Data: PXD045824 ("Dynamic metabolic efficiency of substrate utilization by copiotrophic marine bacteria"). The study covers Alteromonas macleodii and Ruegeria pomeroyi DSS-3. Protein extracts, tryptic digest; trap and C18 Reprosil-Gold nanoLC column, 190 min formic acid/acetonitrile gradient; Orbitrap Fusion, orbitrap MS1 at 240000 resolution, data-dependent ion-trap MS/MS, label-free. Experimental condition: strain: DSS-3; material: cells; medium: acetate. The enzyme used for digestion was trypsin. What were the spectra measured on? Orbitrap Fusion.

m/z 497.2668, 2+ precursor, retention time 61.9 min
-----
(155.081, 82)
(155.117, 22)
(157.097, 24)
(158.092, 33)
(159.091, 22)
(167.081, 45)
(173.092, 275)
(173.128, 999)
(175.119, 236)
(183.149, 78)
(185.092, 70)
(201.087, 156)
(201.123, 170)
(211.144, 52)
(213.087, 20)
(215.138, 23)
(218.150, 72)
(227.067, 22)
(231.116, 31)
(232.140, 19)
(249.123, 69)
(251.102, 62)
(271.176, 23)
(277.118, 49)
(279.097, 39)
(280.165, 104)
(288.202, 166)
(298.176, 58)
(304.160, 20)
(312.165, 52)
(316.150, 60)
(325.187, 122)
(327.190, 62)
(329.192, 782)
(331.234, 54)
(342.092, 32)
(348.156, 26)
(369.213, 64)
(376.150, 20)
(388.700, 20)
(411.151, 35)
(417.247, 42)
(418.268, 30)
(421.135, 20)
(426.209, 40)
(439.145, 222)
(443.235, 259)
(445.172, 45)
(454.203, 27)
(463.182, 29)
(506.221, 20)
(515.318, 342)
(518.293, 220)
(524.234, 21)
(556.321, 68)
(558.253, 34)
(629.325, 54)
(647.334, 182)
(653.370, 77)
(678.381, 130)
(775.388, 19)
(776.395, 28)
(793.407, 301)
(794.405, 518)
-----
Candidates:
- TVDYPSLAK (99%)
Chemical formula: C45H72N10O15
Mass error: +1.2 ppm
Backbone bonds with an ion: 6 of 8
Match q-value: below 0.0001
From protein: GAF domain-containing protein (SPO3405, Q5LN07)
Residues: 2-10
Neutral mass: 992.519 Da
Stretches of unproven order: T1-V2, A8-K9
Explained peaks:
-----
(155.081, 82) "?"
(155.117, 22) "?"
(157.097, 24) "?"
(158.092, 33) "?"
(159.091, 22) "?"
(167.081, 45) "?"
(173.092, 275) "?"
(173.128, 999) "a_2"
(175.119, 236) "?"
(183.149, 78) "?"
(185.092, 70) "?"
(201.087, 156) "?"
(201.123, 170) "b_2"
(211.144, 52) "?"
(213.087, 20) "?"
(215.138, 23) "?"
(218.150, 72) "y_2"
(227.067, 22) "?"
(231.116, 31) "?"
(232.140, 19) "?"
(249.123, 69) "?"
(251.102, 62) "?"
(271.176, 23) "?"
(277.118, 49) "?"
(279.097, 39) "?"
(280.165, 104) "internal PSL-H2O"
(288.202, 166) "?"
(298.176, 58) "internal PSL"
(304.160, 20) "?"
(312.165, 52) "?"
(316.150, 60) "b_3"
(325.187, 122) "?"
(327.190, 62) "?"
(329.192, 782) "?"
(331.234, 54) "y_3"
(342.092, 32) "?"
(348.156, 26) "?"
(369.213, 64) "internal PSLA"
(376.150, 20) "internal DYP"
(388.700, 20) "?"
(411.151, 35) "?"
(417.247, 42) "?"
(418.268, 30) "y_4"
(421.135, 20) "?"
(426.209, 40) "?"
(439.145, 222) "?"
(443.235, 259) "?"
(445.172, 45) "?"
(454.203, 27) "?"
(463.182, 29) "internal DYPS"
(506.221, 20) "?"
(515.318, 342) "y_5"
(518.293, 220) "?"
(524.234, 21) "?"
(556.321, 68) "?"
(558.253, 34) "b_5-H2O"
(629.325, 54) "?"
(647.334, 182) "?"
(653.370, 77) "?"
(678.381, 130) "y_6"
(775.388, 19) "?"
(776.395, 28) "?"
(793.407, 301) "y_7"
(794.405, 518) "?"
-----
Probably co-isolated: AEFETEIR, 2+, precursor 497.75. Ions: 175.119 [y_1], 201.087 [b_2], 288.202 [y_2], 348.156 [b_3], 417.247 [y_3], 518.293 [y_4], 647.334 [y_5], 794.405 [y_6]